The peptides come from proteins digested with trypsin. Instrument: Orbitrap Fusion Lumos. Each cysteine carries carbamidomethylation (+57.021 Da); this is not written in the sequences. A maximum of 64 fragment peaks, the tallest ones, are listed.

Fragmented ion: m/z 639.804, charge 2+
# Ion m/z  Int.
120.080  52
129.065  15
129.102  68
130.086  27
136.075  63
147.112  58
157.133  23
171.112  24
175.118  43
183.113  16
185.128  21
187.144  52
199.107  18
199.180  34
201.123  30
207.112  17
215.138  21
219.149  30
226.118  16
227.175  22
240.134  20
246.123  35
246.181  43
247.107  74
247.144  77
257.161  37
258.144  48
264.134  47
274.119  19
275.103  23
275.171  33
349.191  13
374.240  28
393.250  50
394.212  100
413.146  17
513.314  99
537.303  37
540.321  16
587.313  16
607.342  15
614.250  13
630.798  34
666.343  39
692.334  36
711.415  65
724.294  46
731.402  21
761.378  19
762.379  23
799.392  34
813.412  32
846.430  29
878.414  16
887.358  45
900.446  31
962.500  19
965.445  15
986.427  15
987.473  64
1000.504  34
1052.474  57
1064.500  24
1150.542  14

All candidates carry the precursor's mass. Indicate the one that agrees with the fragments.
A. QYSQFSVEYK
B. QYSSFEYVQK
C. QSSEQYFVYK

QYSSFEYVQK, labeled B. Series b and y, matched ions: 4 for A, 9 for B and 2 for C.

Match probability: 99%
Assigned peaks: 147.112 y1, 275.171 y2, 374.240 y3, 537.303 y4, 666.343 y5, 813.412 y6, 900.446 y7, 987.473 y8, 1150.542 y9, 129.102 y1-H2O, 130.086 y1-NH3, 257.161 y2-H2O, 258.144 y2-NH3, 274.119 b2-H2O, 275.103 b2-NH3, 724.294 b6-H2O, 887.358 b7-H2O, 986.427 b8-H2O, 264.134 a2, 630.798 parent-H2O^2+, 120.080 immonium F, 136.075 immonium Y